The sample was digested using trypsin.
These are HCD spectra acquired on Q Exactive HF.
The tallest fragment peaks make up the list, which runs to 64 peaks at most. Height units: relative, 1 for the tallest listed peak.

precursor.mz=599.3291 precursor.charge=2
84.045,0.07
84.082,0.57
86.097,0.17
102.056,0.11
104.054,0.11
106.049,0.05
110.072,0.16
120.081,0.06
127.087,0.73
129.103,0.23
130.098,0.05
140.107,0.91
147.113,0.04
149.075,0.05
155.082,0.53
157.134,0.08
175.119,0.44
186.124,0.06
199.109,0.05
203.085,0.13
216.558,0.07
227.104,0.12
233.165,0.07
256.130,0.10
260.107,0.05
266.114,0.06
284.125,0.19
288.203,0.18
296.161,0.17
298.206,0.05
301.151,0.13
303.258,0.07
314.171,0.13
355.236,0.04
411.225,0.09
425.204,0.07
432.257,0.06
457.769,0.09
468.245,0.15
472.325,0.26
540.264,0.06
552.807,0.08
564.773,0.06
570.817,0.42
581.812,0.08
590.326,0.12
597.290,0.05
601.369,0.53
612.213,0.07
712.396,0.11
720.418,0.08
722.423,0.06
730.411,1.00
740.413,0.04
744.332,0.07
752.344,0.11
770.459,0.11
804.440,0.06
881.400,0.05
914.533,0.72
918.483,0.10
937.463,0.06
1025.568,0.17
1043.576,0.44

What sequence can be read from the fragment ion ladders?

The precursor ion (m/z 599.3291, charge 2+) has a neutral mass of 1196.644 Da.

Reading from the C-terminal end, the y series starts at water plus a proton (19.018):
y1 175.119: +156.101 = R
y2 288.203: +113.084 = L/I
y 472.325: +184.122 = a gap (could be A + L/I, in either order)
y 601.369: +129.044 = E
y 730.411: +129.042 = E
y 914.533: +184.122 = a gap (could be A + L/I, in either order)
y 1043.576: +129.043 = E
From the final y ion to the full peptide (MH+): 154.07 = a gap (could be G + P, in either order)

In the b series, reading runs from the N-terminus and begins at a proton (1.007):
b2 155.082: +154.075 = a gap (could be G + P, in either order)
b3 284.125: +129.043 = E
b 468.245: +184.120 = a gap (could be A + L/I, in either order)
b 597.290: +129.045 = E

Reading, N- to C-terminus: [gap 154.075]E[gap 184.120]EE[gap 184.122]LR (unresolved stretches are given as masses). Each L may be isoleucine.

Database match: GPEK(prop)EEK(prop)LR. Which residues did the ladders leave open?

GP accounts for the 154.075 gap (calc. 154.074).
K(prop) accounts for the 184.120 gap (calc. 184.121).
K(prop) accounts for the 184.122 gap (calc. 184.121).
The peptide's calculated mass is 1196.640 Da.

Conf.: 0.90
Ion assignments: 84.05 = Imm-E-H2O, 86.10 = Imm-L/I, 102.06 = Imm-E, 127.09 = a2, 155.08 = b2, 175.12 = y1, 199.11 = internal PE-CO, 227.10 = internal PE, 256.13 = a3, 266.11 = b3-H2O, 284.13 = b3, 288.20 = y2, 296.16 = internal EK(prop)-H2O, 314.17 = internal EK(prop), 411.23 = internal PEK(prop), 457.77 = y6²⁺, 468.25 = b4, 472.33 = y3, 540.26 = internal PEK(prop)E, 570.82 = y8²⁺, 590.33 = parent-H2O²⁺, 597.29 = b5, 601.37 = y4, 712.40 = y5-H2O, 730.41 = y5, 914.53 = y6, 1025.57 = y7-H2O, 1043.58 = y7